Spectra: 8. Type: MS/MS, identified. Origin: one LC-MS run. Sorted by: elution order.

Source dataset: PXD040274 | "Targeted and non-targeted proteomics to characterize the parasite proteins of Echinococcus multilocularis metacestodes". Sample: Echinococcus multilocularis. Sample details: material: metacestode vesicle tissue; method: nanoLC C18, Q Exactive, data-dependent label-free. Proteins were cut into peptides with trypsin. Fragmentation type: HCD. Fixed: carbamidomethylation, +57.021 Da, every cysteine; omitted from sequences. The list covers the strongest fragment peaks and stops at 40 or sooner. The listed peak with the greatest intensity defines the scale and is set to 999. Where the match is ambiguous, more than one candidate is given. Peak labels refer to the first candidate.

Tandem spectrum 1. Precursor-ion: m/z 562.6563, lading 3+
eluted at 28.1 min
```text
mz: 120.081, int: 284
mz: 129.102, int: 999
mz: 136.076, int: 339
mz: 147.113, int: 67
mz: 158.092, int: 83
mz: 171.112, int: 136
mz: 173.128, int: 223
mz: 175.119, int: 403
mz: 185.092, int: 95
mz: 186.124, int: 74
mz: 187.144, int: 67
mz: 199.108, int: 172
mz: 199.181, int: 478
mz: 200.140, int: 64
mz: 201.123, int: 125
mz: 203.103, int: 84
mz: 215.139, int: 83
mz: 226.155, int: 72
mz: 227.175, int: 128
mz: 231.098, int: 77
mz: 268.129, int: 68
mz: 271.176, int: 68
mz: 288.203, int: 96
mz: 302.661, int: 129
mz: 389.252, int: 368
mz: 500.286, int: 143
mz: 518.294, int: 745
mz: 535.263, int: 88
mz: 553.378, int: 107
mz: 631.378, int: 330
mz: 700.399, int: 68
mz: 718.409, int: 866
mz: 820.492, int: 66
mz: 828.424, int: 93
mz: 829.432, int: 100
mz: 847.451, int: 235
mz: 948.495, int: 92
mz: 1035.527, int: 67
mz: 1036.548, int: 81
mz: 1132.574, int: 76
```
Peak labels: 718.41 (y6) | 518.29 (y4) | 199.18 (a2) | 175.12 (y1) | 389.25 (y3) | 631.38 (y5) | 847.45 (y7) | 173.13 (SL-CO internal) | 199.11 (PT internal) | 500.29 (y4-H2O) | 171.11 (PT-CO internal) | 227.18 (b2) | 201.12 (SL internal) | 288.20 (y2) | 185.09 (PS internal) | 948.50 (y8) | 203.10 (TE-CO internal) | 215.14 (TL internal) | 158.09 (y1-NH3) | 231.10 (TE internal) | 186.12 (y3-H2O^2) | 226.16 (KP internal) | 271.18 (y2-NH3) | 700.40 (y6-H2O) | 187.14 (TL-CO internal) | 1035.53 (y9) | 820.49 (b8-H2O)
Sequence: LLKPTPSTESLETLR via the M+1 peak 99%
Bonds covered: 10 of 14 | Residues whose order the peaks leave open: K3-P6

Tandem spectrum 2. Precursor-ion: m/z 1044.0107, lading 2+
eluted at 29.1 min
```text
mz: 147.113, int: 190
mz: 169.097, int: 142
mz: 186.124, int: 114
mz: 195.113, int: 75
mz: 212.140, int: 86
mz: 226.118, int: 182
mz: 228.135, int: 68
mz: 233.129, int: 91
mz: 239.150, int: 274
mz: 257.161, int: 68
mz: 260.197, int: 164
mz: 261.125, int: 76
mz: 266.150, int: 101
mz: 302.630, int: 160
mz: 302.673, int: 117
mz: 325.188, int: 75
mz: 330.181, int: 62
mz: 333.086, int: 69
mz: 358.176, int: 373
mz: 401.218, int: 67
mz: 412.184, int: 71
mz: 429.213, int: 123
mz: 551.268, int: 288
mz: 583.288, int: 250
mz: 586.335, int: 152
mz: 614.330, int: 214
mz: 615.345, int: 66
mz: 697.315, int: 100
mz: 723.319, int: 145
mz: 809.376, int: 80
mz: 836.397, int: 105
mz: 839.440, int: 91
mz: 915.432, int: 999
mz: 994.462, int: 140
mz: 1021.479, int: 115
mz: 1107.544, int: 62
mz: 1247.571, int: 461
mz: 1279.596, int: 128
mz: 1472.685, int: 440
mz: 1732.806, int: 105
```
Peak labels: 915.43 (y16^2) | 1247.57 (y11) | 1472.69 (y13) | 358.18 (PPY internal) | 551.27 (y4) | 239.15 (b3-H2O) | 583.29 (PPYPQ internal) | 614.33 (b6) | 147.11 (y1) | 226.12 (PQ internal) | 260.20 (y2) | 586.34 (a6) | 723.32 (y6) | 169.10 (b2-NH3) | 429.21 (APPY internal) | 1021.48 (y9) | 186.12 (b2) | 1732.81 (y15) | 836.40 (y7) | 266.15 (APP internal) | 233.13 (PY-CO internal) | 839.44 (b8) | 809.38 (y14-H2O^2) | 261.13 (PY internal) | 195.11 (PP internal) | 412.18 (QPEG internal) | 333.09 (GDC internal) | 257.16 (b3)
Sequence: GKAPPYPQPEGQLGDCMLK via the M+1 peak 99%
Bonds covered: 11 of 18 | Residues whose order the peaks leave open: G1-K2, P5-Y6, P7-Q8, P9-E10, G11-Q12, G14-D15, C16-M17

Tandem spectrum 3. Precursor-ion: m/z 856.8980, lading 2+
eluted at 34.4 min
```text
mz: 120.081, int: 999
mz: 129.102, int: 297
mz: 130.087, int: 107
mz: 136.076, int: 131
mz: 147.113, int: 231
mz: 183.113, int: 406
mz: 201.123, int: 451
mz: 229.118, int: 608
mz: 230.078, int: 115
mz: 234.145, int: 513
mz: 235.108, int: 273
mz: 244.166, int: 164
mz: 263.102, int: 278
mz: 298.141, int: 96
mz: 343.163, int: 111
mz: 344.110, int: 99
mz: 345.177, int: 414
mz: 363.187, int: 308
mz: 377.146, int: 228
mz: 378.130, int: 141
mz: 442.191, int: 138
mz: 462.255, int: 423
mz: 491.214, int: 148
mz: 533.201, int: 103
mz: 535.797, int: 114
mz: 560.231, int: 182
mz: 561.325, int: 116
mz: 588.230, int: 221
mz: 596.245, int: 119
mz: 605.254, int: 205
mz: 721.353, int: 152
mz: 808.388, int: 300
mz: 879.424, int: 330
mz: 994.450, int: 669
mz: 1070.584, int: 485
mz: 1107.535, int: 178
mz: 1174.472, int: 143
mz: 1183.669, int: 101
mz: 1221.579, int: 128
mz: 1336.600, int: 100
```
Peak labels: 120.08 (Imm-F) | 994.45 (y9) | 229.12 (b2) | 234.15 (y2) | 201.12 (a2) | 462.26 (y4) | 345.18 (y3-H2O) | 879.42 (y8) | 363.19 (y3) | 808.39 (y7) | 129.10 (y1-H2O) | 263.10 (DF internal) | 235.11 (DF-CO internal) | 147.11 (y1) | 377.15 (FDN internal) | 588.23 (b5-NH3) | 605.25 (b5) | 1107.54 (y10) | 721.35 (y6) | 491.21 (b4) | 378.13 (DFD internal) | 1221.58 (y11) | 561.33 (y5) | 230.08 (DN internal) | 343.16 (DNL internal) | 130.09 (y1-NH3) | 1336.60 (y12)
Sequence: IDFDNLDASCVVESK via the M+1 peak 99%
Bonds covered: 13 of 14 | Residues whose order the peaks leave open: I1-D2

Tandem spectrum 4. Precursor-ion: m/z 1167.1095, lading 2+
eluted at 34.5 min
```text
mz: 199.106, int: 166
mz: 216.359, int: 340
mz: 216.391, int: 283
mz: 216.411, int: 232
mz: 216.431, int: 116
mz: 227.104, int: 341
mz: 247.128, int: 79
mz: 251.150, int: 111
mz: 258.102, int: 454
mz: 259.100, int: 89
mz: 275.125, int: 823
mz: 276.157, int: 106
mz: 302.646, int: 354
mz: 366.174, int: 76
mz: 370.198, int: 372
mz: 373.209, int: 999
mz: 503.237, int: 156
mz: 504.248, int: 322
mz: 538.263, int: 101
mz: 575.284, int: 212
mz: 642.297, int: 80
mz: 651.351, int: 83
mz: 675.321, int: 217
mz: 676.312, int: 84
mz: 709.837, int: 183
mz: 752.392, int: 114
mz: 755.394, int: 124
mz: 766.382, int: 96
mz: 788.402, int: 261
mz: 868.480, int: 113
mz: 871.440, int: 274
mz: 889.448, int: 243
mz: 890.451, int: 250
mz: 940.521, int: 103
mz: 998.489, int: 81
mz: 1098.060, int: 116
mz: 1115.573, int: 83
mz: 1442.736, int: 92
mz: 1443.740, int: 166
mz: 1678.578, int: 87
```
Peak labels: 373.21 (y3) | 275.13 (b2) | 370.20 (b3-H2O) | 227.10 (PE internal) | 504.25 (y4) | 871.44 (b8-H2O) | 788.40 (b7) | 890.45 (b8 13C) | 889.45 (b8) | 675.32 (b6) | 575.28 (y5) | 199.11 (TP internal) | 1443.74 (y14 13C) | 503.24 (b4) | 251.15 (HL internal) | 276.16 (y2) | 1442.74 (y14) | 247.13 (a2)
Sequence: HHLDTALTPETSGGLLIAMPEK via the M+2 peak 90%
Bonds covered: 9 of 21 | Residues whose order the peaks leave open: L3-D4, T5-A6, P9-I17, E21-K22

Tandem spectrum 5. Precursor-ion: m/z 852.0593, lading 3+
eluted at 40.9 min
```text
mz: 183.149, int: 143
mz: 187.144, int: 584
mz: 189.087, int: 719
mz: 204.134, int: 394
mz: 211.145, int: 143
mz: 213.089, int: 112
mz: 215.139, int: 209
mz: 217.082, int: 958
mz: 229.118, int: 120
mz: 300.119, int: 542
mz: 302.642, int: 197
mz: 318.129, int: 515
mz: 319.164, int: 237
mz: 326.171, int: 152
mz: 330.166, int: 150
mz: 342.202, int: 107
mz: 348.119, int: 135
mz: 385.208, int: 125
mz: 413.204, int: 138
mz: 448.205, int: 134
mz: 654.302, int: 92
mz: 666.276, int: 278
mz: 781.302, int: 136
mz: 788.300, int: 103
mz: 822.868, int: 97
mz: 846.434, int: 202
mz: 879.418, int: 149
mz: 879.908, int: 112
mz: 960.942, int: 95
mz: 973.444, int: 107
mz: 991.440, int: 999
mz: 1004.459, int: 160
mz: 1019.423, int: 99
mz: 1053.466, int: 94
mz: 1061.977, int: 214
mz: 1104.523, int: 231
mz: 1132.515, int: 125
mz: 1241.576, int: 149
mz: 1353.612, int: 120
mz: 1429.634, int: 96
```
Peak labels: 991.44 (y9) | 217.08 (b2) | 189.09 (a2) | 187.14 (TL-CO internal) | 300.12 (b3-H2O) | 318.13 (b3) | 204.13 (y2) | 666.28 (y6) | 319.16 (y3) | 1104.52 (y10) | 1061.98 (y19^2) | 215.14 (TL internal) | 1004.46 (y18^2) | 326.17 (PLD internal) | 330.17 (TLD internal) | 1241.58 (y11) | 879.42 (y16^2) | 183.15 (LP-CO internal) | 211.15 (LP internal) | 413.20 (b4-H2O) | 781.30 (y7) | 348.12 (SME internal) | 448.21 (y4) | 229.12 (LD internal) | 973.44 (y9-H2O) | 822.87 (y15^2) | 1429.63 (y13) | 960.94 (y17^2) | 1053.47 (b19^2)
Sequence: SETLDSYLNTGMHLPLDSMEDGK via the M+1 peak 99%
Bonds covered: 16 of 22 | Residues whose order the peaks leave open: S1-E2, N9-T10, G11-M12, P15-L16, S18-M19, G22-K23

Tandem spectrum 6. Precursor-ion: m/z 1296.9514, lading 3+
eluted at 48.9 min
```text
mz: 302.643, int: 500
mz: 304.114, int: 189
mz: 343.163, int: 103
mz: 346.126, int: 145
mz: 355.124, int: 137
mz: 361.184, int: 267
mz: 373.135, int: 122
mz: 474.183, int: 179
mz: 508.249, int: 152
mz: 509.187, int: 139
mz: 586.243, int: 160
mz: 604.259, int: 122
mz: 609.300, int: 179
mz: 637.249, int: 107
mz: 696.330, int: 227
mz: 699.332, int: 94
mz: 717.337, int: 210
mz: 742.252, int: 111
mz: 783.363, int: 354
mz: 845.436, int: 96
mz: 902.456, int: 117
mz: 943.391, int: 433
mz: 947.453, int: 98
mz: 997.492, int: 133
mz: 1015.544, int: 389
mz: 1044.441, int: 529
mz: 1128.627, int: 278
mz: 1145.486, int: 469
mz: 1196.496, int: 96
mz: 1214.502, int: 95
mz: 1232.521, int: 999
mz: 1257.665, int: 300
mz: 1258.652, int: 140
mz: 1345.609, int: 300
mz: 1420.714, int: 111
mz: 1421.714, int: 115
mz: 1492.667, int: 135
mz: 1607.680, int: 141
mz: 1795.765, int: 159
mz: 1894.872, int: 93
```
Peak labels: 1232.52 (y11) | 1044.44 (y9) | 1145.49 (y10) | 943.39 (y8) | 1015.54 (b11) | 783.36 (y7) | 1257.67 (b13) | 1345.61 (y12) | 1128.63 (b12) | 361.18 (y3) | 696.33 (y6) | 717.34 (b8) | 304.11 (SES internal) | 474.18 (TEDQ internal) | 609.30 (y5) | 586.24 (b7-H2O) | 1795.77 (y16) | 508.25 (y4) | 346.13 (TED internal) | 1607.68 (y14) | 509.19 (YTED internal) | 355.12 (EDQ-H2O internal) | 1492.67 (y13) | 373.14 (EDQ internal) | 604.26 (b7) | 902.46 (b10) | 1421.71 (b14 13C) | 1420.71 (b14) | 343.16 (DQV internal) | 947.45 (b18^2) | 845.44 (b9) | 1214.50 (y11-H2O) | 699.33 (b8-H2O) | 1894.87 (y17)
Sequence: AASESSALKGILEYTEDQVVSTDFLSTTCSSTFDAR via the M+2 peak 98%
Bonds covered: 23 of 35 | Residues whose order the peaks leave open: A1-A7, T15-Q18, S21-T22, D34-R36

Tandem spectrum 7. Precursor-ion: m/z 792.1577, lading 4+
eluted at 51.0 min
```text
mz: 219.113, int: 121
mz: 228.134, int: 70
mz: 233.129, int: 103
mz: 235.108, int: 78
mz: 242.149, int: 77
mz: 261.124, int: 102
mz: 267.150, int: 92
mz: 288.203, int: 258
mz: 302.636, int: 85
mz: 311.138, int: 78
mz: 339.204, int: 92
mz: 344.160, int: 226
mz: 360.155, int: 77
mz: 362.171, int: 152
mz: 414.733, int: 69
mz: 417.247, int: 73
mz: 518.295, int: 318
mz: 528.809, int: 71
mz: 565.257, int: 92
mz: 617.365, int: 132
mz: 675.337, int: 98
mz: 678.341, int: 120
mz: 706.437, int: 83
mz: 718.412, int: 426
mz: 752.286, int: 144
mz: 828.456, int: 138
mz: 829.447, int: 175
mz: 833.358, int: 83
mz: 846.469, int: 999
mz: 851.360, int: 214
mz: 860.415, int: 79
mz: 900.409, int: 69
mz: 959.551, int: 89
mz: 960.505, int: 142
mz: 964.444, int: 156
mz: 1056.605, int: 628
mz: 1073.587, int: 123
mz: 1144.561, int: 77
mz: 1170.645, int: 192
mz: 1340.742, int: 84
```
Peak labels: 846.47 (y7) | 1056.61 (y9) | 718.41 (y6) | 518.30 (y4) | 288.20 (y2) | 344.16 (PYT-H2O internal) | 851.36 (b8) | 1170.65 (y10) | 829.45 (y7-NH3) | 964.44 (b9) | 362.17 (PYT internal) | 752.29 (b7) | 828.46 (y7-H2O) | 617.37 (y5) | 219.11 (b2) | 233.13 (PY-CO internal) | 261.12 (PY internal) | 675.34 (PYTLAE internal) | 339.20 (PIQ internal) | 959.55 (y8) | 1340.74 (y12) | 833.36 (b8-H2O) | 235.11 (FS internal) | 242.15 (IQ internal) | 417.25 (y3) | 528.81 (y9^2) | 228.13 (LN internal) | 414.73 (y7-H2O^2)
Sequence: AFSDAMEVIPYTLAENAGLNPIQTVTELR via the M+2 peak 98%
Bonds covered: 14 of 28 | Residues whose order the peaks leave open: A1-F2, S3-E7, P10-A17, G18-L19, L28-R29

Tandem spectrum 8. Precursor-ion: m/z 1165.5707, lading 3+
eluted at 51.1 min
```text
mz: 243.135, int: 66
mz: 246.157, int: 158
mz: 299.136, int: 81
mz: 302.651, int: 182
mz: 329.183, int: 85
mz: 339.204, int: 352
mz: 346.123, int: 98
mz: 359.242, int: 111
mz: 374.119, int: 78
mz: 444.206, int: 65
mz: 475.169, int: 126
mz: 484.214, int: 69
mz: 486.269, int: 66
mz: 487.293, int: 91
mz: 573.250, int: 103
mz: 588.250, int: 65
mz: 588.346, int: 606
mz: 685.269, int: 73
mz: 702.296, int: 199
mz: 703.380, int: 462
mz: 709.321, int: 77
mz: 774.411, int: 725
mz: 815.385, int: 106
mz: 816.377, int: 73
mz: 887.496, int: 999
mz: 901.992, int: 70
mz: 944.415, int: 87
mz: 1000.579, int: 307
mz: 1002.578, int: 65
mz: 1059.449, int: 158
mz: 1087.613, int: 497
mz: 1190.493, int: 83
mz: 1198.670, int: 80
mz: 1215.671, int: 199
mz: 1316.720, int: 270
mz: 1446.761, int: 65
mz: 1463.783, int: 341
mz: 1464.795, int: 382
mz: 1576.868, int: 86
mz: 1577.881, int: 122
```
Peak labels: 887.50 (y8) | 774.41 (y7) | 588.35 (y5) | 1087.61 (y10) | 703.38 (y6) | 1464.80 (y13 13C) | 339.20 (PQI internal) | 1463.78 (y13) | 1000.58 (y9) | 1316.72 (y12) | 702.30 (b6) | 1215.67 (y11) | 246.16 (y2) | 1059.45 (b9) | 475.17 (TDEE internal) | 1577.88 (y14 13C) | 359.24 (y3) | 815.39 (b7) | 573.25 (b5) | 346.12 (TDE internal) | 487.29 (y4) | 944.42 (b8) | 1576.87 (y14) | 329.18 (b3) | 1190.49 (b10) | 374.12 (DEE internal) | 685.27 (b6-NH3) | 486.27 (PQIF internal) | 243.14 (EL internal) | 1446.76 (y13-NH3) | 444.21 (b4)
Sequence: NITDEELEDMLESGNPQIFTQSILADTQLAR via the M+3 peak 95%
Bonds covered: 21 of 30 | Residues whose order the peaks leave open: N1-T3, L11-Q17, A30-R31